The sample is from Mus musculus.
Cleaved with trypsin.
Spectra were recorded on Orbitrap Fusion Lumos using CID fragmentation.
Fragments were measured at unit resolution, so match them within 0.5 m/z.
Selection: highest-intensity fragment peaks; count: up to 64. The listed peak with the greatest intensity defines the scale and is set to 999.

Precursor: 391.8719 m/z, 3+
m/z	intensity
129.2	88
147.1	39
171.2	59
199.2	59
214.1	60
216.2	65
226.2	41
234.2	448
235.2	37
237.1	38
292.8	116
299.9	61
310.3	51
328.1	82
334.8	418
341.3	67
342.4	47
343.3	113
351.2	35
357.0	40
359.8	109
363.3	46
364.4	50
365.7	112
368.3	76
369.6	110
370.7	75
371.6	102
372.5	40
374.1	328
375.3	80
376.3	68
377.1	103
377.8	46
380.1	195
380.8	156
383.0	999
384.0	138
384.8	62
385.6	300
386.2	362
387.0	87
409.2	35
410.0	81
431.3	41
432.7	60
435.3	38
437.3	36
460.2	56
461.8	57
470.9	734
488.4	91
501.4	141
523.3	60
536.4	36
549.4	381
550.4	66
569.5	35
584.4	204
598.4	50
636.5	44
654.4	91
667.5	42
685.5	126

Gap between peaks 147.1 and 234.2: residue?
Taking the difference yields 87.1, in agreement with serine (S), residue mass 87.0.

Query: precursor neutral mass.
Taking the proton mass 1.00728 off the m/z and then multiplying by 3 gives 1172.594 Da.

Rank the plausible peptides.
1. ATHVPYRDSK: 95%

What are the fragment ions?
129.2: y1-H2O | 147.1: y1 | 234.2: y2 | 334.8: y5 2+ or y8 3+ | 343.3: b9 3+ | 383.0: y6 2+ | 386.2: precursor-H2O 3+ | 409.2: b4 | 432.7: y7 2+ | 470.9: b8 2+ | 501.4: y8 2+

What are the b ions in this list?
b4, b8 and b9.